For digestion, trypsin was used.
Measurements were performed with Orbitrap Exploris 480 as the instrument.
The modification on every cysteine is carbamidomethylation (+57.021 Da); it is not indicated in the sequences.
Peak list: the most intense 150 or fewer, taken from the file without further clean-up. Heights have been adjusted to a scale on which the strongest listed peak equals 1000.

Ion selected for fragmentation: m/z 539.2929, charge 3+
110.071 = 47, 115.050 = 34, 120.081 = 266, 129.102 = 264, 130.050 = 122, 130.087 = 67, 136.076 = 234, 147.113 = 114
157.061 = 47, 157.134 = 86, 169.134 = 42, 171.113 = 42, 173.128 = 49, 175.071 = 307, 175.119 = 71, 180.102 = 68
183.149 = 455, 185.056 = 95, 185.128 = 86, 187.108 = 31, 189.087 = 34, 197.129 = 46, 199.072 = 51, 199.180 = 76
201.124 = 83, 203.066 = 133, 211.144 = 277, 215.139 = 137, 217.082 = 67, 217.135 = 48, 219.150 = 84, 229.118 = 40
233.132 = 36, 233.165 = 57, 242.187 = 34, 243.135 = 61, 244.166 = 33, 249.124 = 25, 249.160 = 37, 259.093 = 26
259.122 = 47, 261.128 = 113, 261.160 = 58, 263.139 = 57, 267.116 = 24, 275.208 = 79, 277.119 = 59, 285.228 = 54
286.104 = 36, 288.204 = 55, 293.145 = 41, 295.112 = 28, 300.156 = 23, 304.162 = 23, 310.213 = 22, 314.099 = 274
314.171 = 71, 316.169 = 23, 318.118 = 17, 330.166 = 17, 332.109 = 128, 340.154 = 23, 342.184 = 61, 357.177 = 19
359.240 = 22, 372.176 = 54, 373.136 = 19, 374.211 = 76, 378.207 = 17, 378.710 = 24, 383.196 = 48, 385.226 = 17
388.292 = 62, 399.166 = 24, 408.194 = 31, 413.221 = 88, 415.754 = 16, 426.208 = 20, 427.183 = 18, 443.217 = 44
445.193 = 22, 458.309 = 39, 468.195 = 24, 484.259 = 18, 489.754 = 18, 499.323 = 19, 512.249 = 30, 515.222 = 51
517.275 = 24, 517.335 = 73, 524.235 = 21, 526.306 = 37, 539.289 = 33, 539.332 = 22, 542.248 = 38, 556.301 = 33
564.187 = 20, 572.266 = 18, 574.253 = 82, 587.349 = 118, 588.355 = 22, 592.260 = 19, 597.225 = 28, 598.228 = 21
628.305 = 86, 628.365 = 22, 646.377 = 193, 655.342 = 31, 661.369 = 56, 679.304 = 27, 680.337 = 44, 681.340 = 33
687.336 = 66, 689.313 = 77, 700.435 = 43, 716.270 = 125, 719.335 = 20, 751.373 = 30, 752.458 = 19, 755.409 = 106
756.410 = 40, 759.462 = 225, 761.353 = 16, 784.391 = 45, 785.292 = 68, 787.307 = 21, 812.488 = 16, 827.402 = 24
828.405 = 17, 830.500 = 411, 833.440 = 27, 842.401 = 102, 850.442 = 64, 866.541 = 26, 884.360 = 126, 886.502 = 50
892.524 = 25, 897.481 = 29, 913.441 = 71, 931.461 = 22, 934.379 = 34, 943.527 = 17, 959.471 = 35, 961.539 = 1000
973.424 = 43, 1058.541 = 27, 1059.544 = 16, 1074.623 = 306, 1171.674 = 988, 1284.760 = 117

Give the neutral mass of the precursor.
Evaluating 3 × (m/z − 1.00728) gives 1614.857 Da.

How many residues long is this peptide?
Residues: 14.

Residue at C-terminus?
Residue: lysine (K).

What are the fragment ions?
129.102 is y(1)-18, 130.087 is y(1)-17, 147.113 is y(1), 157.134 is internal AI-28, 175.071 is a(2), 183.149 is internal LP-28, 185.056 is b(2)-18, 185.128 is internal AI, 189.087 is internal SE-28, 199.072 is internal SE-18, 203.066 is b(2), 211.144 is internal LP, 215.139 is internal EL-28, 217.082 is internal SE, 242.187 is internal LK, 243.135 is internal EL, 259.093 is internal EE, 275.208 is y(2), 314.099 is b(3)-18, 314.171 is internal AIE, 316.169 is internal IMA, 330.166 is internal SEL, 332.109 is b(3), 342.184 is internal PIM, 372.176 is internal IEE, 388.292 is y(3), 413.221 is internal PIMA, 415.754 is y(7)^2+, 427.183 is b(4)-18, 443.217 is internal AIEE, 445.193 is b(4), 499.323 is y(4)-18, 517.335 is y(4), 524.235 is b(5)-18, 526.306 is internal PIMAI, 539.289 is p^3+, 542.248 is b(5), 628.365 is y(5)-18, 646.377 is y(5), 759.462 is y(6), 812.488 is y(7)-18, 830.500 is y(7), 943.527 is y(8)-18, 961.539 is y(8), 1074.623 is y(9), 1171.674 is y(10), 1284.760 is y(11)

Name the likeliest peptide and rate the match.
1. DSELPIMAIEELKK (0.99)

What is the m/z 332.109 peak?
The identity of the m/z 332.109 peak is b(3): the first 3 residues (DSE), charge 1+.

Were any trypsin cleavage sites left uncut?
1 left uncut: after K13.